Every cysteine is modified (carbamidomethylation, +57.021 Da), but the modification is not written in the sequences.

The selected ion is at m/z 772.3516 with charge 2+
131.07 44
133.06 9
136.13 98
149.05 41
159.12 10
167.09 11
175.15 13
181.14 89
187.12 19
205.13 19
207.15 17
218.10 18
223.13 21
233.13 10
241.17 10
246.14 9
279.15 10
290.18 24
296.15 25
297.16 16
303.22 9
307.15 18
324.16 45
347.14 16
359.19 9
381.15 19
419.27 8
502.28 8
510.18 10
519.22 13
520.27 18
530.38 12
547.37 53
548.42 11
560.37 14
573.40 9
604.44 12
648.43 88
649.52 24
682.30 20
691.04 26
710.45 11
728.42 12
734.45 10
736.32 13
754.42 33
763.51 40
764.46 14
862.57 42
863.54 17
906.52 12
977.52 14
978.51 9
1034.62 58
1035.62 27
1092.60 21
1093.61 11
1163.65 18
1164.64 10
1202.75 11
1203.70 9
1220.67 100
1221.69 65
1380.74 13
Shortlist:
- YCGEGDVDTPFRK (very high)
Modified residues: only the fixed ones; Molecular formula: C66H98N18O23S; Monoisotopic mass: 1542.6773 Da; Backbone bonds with an ion: 9 of 12; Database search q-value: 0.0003; Protein: Uncharacterized protein (Tb08.5H5.480, Q57UJ2); Organism: Trypanosoma brucei; Observed mass: 1542.689 Da; Order not fixed by the main ion series: V7-D8, P10-F11, R12-K13
Peak identities: {"1220.67": "y11", "648.43": "y5", "1221.69": "y11 M+1", "1034.62": "y9", "547.37": "y4", "324.16": "b2", "862.57": "y7", "1035.62": "y9 M+1", "691.04": "y12++", "296.15": "a2", "649.52": "y5 M+1", "682.30": "b6", "381.15": "b3", "1163.65": "y10", "863.54": "y7 M+1", "977.52": "y8", "1380.74": "y12", "530.38": "y4-NH3", "548.42": "y4 M+1", "510.18": "b4", "1164.64": "y10 M+1", "978.51": "y8 M+1", "303.22": "y2"}

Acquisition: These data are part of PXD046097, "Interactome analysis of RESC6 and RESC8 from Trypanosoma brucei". The biological source of the sample is Trypanosoma brucei. Experimental condition: strain: procyclic form 29-13; material: mitochondrial extract; extract: streptavidin pulldown of biotinylated proteins; genotype: RESC8-TurboID, RESC14 RNAi. Protein cleavage by trypsin. Precursors were fragmented using HCD; instrument: Orbitrap Fusion Lumos. Expect fragment mass errors of up to 0.5 m/z.